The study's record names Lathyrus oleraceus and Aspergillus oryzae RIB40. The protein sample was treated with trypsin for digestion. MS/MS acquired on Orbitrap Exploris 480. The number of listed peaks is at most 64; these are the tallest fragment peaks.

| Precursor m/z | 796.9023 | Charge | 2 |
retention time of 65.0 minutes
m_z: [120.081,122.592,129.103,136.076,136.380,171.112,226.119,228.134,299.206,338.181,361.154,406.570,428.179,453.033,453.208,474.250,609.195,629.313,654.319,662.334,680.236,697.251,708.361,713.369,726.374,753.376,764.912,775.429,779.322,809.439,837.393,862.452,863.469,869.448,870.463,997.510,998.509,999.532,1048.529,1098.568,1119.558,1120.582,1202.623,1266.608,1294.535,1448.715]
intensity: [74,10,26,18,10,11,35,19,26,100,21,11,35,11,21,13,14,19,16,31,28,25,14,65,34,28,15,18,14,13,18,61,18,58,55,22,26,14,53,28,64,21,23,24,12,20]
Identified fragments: y6 = 662.334, y8 = 862.452, y9 = 1048.529, y10 = 1119.558, y11 = 1266.608, b2 = 171.112, b3 = 228.134, y1-H2O = 129.103, GGVM(+15.99) internal = 361.154
Possible peptides:
1. LGGVM(+15.99)AWSLGEDTLK: 0.99
Elemental formula: C70H113N17O23S | Calculated monoisotopic mass: 1591.7916 Da | Precursor mass error: -1.0 ppm | Matched intensity: 24% | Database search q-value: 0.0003 | Neutral mass: 1591.790 Da | Stretches of unproven order: L1-G2, S8-L9, G10-K15